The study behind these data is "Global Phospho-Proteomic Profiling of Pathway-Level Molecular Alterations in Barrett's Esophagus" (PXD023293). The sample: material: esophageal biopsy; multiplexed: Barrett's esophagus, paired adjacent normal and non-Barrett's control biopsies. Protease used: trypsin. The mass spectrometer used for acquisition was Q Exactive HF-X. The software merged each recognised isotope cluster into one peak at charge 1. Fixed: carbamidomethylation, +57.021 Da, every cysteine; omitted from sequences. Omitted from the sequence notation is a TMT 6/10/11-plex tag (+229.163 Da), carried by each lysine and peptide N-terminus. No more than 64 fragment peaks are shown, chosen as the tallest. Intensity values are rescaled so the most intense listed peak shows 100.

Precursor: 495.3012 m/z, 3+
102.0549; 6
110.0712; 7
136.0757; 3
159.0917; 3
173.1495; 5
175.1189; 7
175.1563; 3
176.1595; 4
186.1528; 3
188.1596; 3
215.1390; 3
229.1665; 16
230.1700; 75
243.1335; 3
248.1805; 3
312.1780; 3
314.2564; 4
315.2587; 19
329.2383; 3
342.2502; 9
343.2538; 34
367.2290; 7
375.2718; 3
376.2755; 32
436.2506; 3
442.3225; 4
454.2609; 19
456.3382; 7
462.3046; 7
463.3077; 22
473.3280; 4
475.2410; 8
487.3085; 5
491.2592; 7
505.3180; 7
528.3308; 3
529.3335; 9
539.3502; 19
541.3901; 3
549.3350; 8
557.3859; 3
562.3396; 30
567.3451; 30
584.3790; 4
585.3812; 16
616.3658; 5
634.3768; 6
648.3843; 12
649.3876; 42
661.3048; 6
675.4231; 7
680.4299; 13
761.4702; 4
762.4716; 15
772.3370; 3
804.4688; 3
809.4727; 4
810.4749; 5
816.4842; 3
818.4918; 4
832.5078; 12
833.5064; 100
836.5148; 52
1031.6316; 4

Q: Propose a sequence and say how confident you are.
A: HSLLELGEK, probability 0.99

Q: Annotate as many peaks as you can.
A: 376.2755 = y1, 505.3180 = y2, 562.3396 = y3, 675.4231 = y4, 804.4688 = y5, 367.2290 = b1, 454.2609 = b2, 567.3451 = b3, 680.4299 = b4, 809.4727 = b5, 487.3085 = y2-H2O, 436.2506 = b2-H2O, 549.3350 = b3-H2O, 539.3502 = a3, 102.0549 = immonium E, 110.0712 = immonium H, 230.1700 = tag ion

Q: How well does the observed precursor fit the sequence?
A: Theoretical m/z = 495.3010, thus error = +0.4 ppm.

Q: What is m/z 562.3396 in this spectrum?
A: m/z 562.3396, ion y3, the last 3 residues (GEK), charge 1+.

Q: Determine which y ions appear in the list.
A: y1, y2, y3, y4 and y5.

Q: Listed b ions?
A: b1, b2, b3, b4 and b5.